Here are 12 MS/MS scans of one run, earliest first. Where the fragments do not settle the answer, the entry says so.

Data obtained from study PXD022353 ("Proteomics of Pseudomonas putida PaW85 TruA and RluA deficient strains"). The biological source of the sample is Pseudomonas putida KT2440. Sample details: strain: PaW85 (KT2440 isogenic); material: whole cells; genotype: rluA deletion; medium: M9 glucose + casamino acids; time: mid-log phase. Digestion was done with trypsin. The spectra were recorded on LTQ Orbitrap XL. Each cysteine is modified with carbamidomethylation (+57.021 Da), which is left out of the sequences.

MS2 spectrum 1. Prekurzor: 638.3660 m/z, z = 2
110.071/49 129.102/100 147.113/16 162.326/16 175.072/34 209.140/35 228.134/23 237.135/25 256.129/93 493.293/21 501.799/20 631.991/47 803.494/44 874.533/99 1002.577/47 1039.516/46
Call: SSVQATAEVKKK (90%)
Neutral mass: 1274.717 Da
Identified fragments:
- y1-H2O, 129.10
- y1, 147.11
- b2, 175.07
- VQ internal, 228.13
- b3-H2O, 256.13
- y9-NH3 2+, 493.29
- y9 2+, 501.80
- y7, 803.49
- y8, 874.53
- y9, 1002.58

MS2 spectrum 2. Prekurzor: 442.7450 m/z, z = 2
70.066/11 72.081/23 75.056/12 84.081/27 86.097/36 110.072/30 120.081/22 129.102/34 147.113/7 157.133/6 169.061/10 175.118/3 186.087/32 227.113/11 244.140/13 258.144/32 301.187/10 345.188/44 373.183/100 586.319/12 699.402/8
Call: GQIVADGPK (90%)
Neutral mass: 883.475 Da
Identified fragments:
- imm. P, 70.07
- imm. V, 72.08
- imm. K-NH3, 84.08
- imm. L/I, 86.10
- y1-H2O, 129.10
- y1, 147.11
- b2-NH3, 169.06
- b2, 186.09
- y3, 301.19
- y6, 586.32
- y7, 699.40

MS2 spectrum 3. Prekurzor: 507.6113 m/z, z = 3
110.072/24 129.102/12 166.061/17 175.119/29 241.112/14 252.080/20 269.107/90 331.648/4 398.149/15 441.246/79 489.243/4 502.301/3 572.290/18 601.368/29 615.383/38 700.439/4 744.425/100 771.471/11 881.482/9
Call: unidentified
Neutral mass: 1519.812 Da

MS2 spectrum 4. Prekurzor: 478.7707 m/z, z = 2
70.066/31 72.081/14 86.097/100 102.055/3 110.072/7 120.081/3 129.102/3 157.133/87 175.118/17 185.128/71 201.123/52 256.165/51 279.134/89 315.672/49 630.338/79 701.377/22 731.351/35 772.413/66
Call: ALAAPCVVR (85%)
Neutral mass: 955.527 Da
Identified fragments:
- imm. P, 70.07
- imm. V, 72.08
- imm. L/I, 86.10
- a2, 157.13
- y1, 175.12
- b2, 185.13
- b3, 256.17
- y5 2+, 315.67
- y5, 630.34
- y6, 701.38
- y7, 772.41

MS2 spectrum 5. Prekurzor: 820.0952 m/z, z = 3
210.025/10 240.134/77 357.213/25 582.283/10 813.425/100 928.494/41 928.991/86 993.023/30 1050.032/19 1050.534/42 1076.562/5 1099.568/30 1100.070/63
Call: none found
Neutral mass: 2457.264 Da

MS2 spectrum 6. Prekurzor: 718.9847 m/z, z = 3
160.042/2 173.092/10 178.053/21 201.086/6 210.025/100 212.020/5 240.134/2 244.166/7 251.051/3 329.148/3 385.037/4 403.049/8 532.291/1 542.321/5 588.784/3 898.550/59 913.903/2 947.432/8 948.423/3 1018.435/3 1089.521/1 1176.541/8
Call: unidentified
Neutral mass: 2153.932 Da

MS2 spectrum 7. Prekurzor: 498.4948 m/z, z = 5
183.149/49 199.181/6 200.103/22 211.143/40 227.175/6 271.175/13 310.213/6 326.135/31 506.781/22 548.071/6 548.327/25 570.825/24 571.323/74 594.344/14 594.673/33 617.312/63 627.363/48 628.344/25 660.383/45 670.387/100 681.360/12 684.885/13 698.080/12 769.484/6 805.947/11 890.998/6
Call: no reliable match
Neutral mass: 2487.438 Da

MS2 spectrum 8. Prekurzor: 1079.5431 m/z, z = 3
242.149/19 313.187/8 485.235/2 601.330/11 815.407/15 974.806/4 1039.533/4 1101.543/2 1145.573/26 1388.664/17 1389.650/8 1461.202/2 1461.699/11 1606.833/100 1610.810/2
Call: unidentified
Neutral mass: 3235.607 Da

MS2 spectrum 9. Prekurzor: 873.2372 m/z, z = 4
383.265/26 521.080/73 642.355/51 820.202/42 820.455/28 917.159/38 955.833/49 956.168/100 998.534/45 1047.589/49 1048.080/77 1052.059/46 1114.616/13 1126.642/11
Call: none found
Neutral mass: 3488.920 Da

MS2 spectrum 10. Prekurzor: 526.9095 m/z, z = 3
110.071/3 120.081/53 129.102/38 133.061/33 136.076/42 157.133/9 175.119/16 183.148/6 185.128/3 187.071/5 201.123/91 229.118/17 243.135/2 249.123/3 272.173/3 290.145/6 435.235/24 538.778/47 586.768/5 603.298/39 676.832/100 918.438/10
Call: no confident match
Neutral mass: 1577.707 Da

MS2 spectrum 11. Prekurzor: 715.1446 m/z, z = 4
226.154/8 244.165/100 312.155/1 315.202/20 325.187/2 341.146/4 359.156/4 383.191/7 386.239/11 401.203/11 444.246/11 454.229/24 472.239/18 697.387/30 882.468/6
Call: no reliable match
Neutral mass: 2856.549 Da

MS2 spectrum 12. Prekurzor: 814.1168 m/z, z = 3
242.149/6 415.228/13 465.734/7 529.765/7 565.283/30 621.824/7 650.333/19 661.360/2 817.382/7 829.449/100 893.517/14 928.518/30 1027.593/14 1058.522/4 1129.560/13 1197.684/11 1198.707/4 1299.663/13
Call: no peptide assigned
Neutral mass: 2439.329 Da